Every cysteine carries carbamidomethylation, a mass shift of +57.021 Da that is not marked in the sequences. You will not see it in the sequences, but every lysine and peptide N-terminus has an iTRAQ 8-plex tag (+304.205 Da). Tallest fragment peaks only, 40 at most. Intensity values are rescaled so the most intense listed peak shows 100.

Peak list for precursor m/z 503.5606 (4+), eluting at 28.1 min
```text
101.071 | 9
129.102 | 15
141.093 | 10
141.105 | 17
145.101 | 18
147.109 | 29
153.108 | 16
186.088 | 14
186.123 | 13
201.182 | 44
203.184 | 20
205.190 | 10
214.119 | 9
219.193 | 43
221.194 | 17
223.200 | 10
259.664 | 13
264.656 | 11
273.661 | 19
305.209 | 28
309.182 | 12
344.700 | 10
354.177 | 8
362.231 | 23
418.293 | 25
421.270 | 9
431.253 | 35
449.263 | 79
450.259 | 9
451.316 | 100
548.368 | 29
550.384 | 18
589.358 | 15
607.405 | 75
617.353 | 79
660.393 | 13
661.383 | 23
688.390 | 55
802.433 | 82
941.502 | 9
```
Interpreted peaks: 451.32 [y1 +K] | 548.37 [y2 +P] | 418.29 [b1 +I] | 661.38 [b3 +QD] | 101.07 [imm. Q]
Sequences that fit:
1. IQDPTTAKPK [0.90]
Mods: only the fixed ones; Precursor error: -5.4 ppm; Share of listed intensity explained: 17%
Another precursor seems to contribute: GSPAANVGVK (3+), giving 449.26 [b2] | 550.38 [y2] | 607.41 [y3] | 617.35 [b4] | 688.39 [b5] | 802.43 [b6]

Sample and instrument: Sample species: Capra hircus. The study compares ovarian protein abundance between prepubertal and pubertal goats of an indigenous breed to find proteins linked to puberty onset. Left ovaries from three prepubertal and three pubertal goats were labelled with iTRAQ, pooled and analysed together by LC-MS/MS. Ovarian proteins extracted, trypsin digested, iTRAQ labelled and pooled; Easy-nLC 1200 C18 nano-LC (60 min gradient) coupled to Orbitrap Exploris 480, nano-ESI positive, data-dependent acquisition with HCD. Conditions of this sample: strain: Anhui white goat; material: ovary; itraq mix: prepubertal and pubertal ovaries. The digestion used trypsin.